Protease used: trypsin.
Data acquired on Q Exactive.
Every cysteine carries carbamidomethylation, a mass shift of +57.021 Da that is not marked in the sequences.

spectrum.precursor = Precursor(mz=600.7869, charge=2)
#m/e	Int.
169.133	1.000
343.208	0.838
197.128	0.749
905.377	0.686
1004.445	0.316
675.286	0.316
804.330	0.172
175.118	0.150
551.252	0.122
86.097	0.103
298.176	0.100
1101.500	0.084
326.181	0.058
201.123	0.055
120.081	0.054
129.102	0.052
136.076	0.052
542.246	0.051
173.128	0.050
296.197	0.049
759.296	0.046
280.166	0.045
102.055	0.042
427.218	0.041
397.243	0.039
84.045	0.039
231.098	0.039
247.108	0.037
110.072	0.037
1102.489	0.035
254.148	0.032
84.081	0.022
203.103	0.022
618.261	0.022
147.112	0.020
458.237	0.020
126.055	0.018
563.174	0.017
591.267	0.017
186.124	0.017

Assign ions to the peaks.
175.118  y1 +R
343.208  y3 +PA
458.237  y4 +D
618.261  y5 +C
675.286  y6 +G
804.330  y7 +E
905.377  y8 +T
1004.445  y9 +V
1101.500  y10 +P
551.252  y10 2+
197.128  b2 +VP
296.197  b3 +V
397.243  b4 +T
326.181  y3-NH3
542.246  y10-H2O 2+
169.133  a2
173.128  int VT-CO
201.123  int VT
203.103  int TE-CO
231.098  int TE
280.166  int PVT-H2O
298.176  int PVT
427.218  int PVTE
84.045  Imm-E-H2O
102.055  Imm-E

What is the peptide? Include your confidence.
VPVTEGCDPAR
Est. probability: 99%

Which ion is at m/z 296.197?
Identity of m/z 296.197: b3 - the first 3 residues (VPV), charge 1+.